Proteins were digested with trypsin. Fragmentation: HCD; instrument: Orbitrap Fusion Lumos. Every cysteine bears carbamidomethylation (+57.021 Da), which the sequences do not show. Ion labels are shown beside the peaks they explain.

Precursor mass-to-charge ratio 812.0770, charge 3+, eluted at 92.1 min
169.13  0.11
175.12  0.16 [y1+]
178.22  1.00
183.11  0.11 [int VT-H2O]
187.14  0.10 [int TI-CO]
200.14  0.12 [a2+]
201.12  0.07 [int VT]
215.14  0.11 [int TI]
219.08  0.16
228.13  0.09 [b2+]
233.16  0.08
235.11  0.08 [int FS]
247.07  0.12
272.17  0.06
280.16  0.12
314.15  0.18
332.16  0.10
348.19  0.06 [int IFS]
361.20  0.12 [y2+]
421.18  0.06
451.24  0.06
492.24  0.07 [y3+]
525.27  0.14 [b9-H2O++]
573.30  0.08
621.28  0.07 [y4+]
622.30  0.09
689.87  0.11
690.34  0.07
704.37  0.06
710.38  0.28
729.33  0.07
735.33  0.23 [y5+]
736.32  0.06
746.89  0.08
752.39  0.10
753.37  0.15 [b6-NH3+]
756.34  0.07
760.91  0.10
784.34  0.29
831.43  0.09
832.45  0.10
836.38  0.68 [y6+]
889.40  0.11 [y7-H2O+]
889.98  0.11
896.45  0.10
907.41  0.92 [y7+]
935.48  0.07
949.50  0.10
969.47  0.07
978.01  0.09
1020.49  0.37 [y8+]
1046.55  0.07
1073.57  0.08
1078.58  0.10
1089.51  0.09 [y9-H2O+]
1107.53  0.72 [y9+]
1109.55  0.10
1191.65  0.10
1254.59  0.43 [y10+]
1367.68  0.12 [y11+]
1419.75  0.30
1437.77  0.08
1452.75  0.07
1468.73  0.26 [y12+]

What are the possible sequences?
QVEGK[GG]NPVTIFSLATNEMWR [0.99]

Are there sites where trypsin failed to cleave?
No.

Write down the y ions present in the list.
y1, y2, y3, y4, y5, y6, y7, y8, y9, y10, y11 and y12.

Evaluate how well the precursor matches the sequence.
We calculate m/z 812.0776, so the error is -0.8 ppm.

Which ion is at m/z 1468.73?
The peak at m/z 1468.73 belongs to y12+, i.e. the last 12 residues (TIFSLATNEMWR), charge 1+.